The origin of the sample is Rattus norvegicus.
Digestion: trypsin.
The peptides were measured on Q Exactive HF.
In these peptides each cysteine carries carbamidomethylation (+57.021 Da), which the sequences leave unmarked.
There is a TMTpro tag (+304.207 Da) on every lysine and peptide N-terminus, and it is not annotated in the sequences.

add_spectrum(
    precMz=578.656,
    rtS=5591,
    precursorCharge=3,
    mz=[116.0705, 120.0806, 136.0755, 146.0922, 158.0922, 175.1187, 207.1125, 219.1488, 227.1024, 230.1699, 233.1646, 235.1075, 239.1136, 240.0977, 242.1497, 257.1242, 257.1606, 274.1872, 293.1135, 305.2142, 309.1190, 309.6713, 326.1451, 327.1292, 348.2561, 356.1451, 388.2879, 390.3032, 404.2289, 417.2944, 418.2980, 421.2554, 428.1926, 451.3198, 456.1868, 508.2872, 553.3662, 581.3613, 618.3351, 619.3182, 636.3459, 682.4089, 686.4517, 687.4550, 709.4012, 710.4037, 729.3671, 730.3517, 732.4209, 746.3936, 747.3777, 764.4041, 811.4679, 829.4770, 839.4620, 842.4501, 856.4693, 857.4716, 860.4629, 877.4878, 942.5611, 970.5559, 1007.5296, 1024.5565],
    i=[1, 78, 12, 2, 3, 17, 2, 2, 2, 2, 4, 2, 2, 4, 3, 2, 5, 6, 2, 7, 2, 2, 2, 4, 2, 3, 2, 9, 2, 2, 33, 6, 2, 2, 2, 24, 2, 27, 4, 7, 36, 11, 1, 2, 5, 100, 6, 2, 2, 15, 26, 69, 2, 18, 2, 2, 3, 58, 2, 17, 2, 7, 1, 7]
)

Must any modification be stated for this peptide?
No, none to report.

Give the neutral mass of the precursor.
1732.946 Da = 3 × (m/z − 1.00728).

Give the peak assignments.
y(1) +R 175.1187
y(2) +V 274.1872
y(3) +F 421.2554
y(4) +S 508.2872
y(5) +Q 636.3459
y(6) +Q 764.4041
y(7) +I 877.4878
y(8) +F 1024.5565
b(1) +I 418.2980
b(2) +Y 581.3613
b(3) +E 710.4037
b(4) +F 857.4716
b(5) +I 970.5559
y(1)-NH3 158.0922
y(2)-NH3 257.1606
y(3)-NH3 404.2289
y(5)-H2O 618.3351
y(5)-NH3 619.3182
y(5)-H2O²⁺ 309.6713
y(6)-H2O 746.3936
y(6)-NH3 747.3777
y(7)-NH3 860.4629
y(8)-NH3 1007.5296
b(4)-H2O 839.4620
a(1) 390.3032
a(2) 553.3662
a(3) 682.4089
a(4) 829.4770
a(5) 942.5611
int. SF-CO 207.1125
int. SF 235.1075
int. IQ 242.1497
int. QQ 257.1242
int. YE 293.1135
imm F 120.0806
imm Y 136.0755
cleaved tag 305.2142

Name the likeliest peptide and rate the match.
  IYEFIQQSFVR: firm

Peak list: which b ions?
b1, b2, b3, b4 and b5.

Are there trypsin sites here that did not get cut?
No missed sites.

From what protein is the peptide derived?
Sodium channel protein type 1 subunit alpha (Scn1a, P04774), residues 1030 to 1040; it is shared, with other genes numbering 2.

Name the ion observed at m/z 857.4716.
m/z 857.4716: b(4), the first 4 residues (IYEF), charge 1+.